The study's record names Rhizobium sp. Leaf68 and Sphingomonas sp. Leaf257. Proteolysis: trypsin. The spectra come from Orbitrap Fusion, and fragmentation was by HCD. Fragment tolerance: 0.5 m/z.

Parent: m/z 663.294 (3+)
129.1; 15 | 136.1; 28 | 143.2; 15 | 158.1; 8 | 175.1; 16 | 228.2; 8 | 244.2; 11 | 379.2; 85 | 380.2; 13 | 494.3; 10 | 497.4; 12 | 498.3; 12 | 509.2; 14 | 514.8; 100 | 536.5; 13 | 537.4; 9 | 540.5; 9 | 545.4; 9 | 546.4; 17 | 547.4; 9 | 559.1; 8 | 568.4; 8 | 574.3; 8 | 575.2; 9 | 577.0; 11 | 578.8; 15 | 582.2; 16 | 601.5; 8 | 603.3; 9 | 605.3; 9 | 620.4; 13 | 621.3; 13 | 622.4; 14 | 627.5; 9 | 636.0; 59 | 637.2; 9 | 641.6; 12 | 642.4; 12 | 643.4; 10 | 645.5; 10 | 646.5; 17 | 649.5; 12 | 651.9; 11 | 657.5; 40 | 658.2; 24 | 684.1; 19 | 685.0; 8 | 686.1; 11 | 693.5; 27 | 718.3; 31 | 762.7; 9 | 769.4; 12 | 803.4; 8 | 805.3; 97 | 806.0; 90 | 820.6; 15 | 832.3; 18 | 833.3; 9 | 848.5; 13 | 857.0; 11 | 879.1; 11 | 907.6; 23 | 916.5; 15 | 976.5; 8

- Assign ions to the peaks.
  Y immonium at 136.1, y1-NH3 at 158.1, y1 at 175.1, y3 at 379.2, y3 13C at 380.2, y4 at 494.3, y9++ at 497.4, y13+++ at 514.8, a5 at 575.2, y10++ at 578.8, b5 at 603.3, y5-NH3 or b16+++ at 605.3, y5 at 622.4, y11++ at 636.0, precursor-H2O+++ at 657.5, b12++ at 684.1, y12++ at 693.5, b6 at 718.3, b14++ at 805.3, b7 at 832.3, b7 13C at 833.3, y7-NH3 at 848.5, b15++ at 879.1, b16++ at 907.6, y9-NH3 at 976.5

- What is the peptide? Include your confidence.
  - [Gln->pyro-Glu]-QGYDRDNYGASRQDFGR | 0.99

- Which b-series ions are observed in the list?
  b5, b6, b7, b12, b14, b15 and b16.

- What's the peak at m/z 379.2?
  mz=379.2; ion=y3; description=the last 3 residues (FGR), charge 1+

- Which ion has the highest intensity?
  m/z 514.8, ion y13+++, the last 13 residues (RDNYGASRQDFGR), charge 3+.